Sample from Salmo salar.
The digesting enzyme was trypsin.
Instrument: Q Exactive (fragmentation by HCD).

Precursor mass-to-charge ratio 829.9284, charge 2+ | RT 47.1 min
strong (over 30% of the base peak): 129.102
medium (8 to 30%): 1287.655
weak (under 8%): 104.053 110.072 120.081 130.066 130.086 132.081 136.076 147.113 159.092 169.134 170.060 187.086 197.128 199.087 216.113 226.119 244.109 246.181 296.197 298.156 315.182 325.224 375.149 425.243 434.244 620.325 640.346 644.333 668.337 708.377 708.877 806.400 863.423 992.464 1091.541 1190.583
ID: GWKPVVEGWWGMVK
Posterior probability: 99%
Modifications: none
Elemental formula: C81H115N19O17S
Precursor error: -1.0 ppm
Intensity explained: 82%
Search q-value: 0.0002
Source protein: Complement factor H-like (LOC106598656, A0ABM3EHC4)
Observed mass: 1657.842 Da
Residues the ladder does not order: G1-W2, P4-V5, G11-M12
Interpreted peaks: 129.10 is y(1)-H2O, 1287.66 is y(11), 244.11 is b(2), 216.11 is a(2), 159.09 is imm W, 147.11 is y(1), 246.18 is y(2), 620.33 is y(5), 863.42 is y(7), 434.24 is y(4), 130.09 is y(1)-NH3, 1091.54 is y(9), 992.46 is y(8), 296.20 is internal PVV, 708.88 is y(12)^2 M+1, 708.38 is y(12)^2, 668.34 is internal PVVEGW, 425.24 is internal PVVE, 104.05 is imm M, 644.33 is y(11)^2, 325.22 is internal KPV, 806.40 is y(6), 375.15 is internal WGM